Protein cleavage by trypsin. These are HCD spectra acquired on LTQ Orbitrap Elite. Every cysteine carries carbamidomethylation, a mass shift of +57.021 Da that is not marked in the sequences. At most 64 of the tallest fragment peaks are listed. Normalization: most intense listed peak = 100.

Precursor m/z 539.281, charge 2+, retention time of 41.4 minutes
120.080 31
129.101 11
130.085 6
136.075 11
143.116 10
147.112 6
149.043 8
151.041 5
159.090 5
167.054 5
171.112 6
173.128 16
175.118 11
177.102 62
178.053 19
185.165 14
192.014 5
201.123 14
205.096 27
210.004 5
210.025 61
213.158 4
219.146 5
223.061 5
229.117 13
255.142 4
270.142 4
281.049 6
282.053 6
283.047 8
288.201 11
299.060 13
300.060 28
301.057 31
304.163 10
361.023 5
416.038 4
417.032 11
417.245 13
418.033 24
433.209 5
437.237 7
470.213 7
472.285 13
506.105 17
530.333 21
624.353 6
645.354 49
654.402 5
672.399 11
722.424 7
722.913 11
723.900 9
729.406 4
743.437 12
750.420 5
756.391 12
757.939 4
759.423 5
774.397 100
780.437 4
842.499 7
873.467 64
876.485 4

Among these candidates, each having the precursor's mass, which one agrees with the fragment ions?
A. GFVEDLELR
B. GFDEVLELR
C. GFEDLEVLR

GFVEDLELR, candidate A. How many b and y ions match? 11 for A, 7 for B and 5 for C.

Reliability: 99%
Identified fragments:
175.118 y1
288.201 y2
417.245 y3
530.333 y4
645.354 y5
774.397 y6
873.467 y7
437.237 y7^2
205.096 b2
304.163 b3
433.209 b4
756.391 y6-H2O
177.102 a2
201.123 internal VE-CO
229.117 internal VE
120.080 Imm-F